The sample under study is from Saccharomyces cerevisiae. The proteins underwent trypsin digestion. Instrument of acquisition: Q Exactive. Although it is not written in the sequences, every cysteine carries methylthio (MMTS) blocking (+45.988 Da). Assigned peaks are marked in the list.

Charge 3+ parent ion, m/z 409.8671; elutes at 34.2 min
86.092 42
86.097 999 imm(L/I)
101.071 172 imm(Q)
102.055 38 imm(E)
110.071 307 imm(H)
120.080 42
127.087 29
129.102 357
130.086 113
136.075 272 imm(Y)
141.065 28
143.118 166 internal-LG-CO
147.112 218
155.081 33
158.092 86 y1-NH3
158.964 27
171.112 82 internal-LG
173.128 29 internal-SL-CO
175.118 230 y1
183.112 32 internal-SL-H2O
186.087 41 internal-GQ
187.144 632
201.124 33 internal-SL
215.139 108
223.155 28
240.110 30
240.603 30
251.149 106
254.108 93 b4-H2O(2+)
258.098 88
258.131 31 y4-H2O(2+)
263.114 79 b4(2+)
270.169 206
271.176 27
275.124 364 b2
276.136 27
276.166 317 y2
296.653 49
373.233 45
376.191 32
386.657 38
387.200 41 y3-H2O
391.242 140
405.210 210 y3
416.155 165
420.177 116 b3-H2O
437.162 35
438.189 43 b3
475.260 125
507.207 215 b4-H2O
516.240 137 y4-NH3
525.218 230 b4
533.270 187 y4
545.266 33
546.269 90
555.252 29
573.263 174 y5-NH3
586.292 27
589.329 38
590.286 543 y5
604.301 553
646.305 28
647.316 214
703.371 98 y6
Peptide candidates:
1. HHYSLGQETR: very high
Modified residues: none | Formula: C52H78N18O17 | Calculated monoisotopic mass: 1226.5792 Da | Bond coverage: 8 of 9 | From protein: IME2-dependent-signaling protein (IDS2, P46958) | Location: 99-108 | Residues the ladder does not order: none